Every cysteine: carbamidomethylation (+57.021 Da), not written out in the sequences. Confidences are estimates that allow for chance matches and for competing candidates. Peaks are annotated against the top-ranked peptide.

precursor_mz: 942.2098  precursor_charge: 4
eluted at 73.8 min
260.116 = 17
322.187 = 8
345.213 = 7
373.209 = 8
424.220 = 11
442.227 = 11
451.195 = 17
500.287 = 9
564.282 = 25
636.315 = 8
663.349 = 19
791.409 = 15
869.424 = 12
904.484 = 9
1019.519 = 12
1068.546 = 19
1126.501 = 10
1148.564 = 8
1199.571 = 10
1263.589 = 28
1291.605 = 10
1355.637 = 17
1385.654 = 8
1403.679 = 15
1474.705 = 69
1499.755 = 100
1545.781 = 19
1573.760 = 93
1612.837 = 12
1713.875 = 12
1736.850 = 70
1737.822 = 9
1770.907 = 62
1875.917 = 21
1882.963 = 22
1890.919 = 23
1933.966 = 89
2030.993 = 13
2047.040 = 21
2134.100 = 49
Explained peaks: 451.195 (y3+ +M[Oxidation]ER), 564.282 (y4+ +L), 663.349 (y5+ +V), 791.409 (y6+ +Q), 1019.519 (y8+ +DL), 1148.564 (y9+ +E), 1263.589 (y10+ +D), 1875.917 (y16+), 322.187 (b3+ +LAH), 1403.679 (b14+), 1474.705 (b15+ +A), 1573.760 (b16+ +V), 1736.850 (b17+ +Y), 1890.919 (b19+ +PG), 1385.654 (b14-H2O+), 1545.781 (a16+)
Suggested sequence: LAHGATAETQHASQAVYPGPPFGTLDEDLQVLM[Oxidation]ER
Estimated probability: 90%
Close rivals: none
Formula: C164H253N45O55S | Matched intensity: 45% | Bonds covered: 13 of 34 | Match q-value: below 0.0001 | Protein: Mitochondrial acidic protein MAM33 (SMACR_06428, A0A8S8ZDT6) | Location: 199-233 | Species: Sordaria macrospora | Observed mass: 3764.810 Da | Order not shown by the fragments: L1-H3, G4-Q14, P18-G19, P20-L25, D28-L29, M33-R35

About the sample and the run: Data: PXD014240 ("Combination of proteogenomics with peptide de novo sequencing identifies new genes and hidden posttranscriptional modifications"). The sample material stems from Sordaria macrospora. Sample conditions: strain: R19027 (wild type); genotype: wild type; genome: PRJNA391581; material: mycelium; time: 7 days; medium: BMM liquid medium; method: trypsin digestion, pH 8. Protease for the digest: trypsin.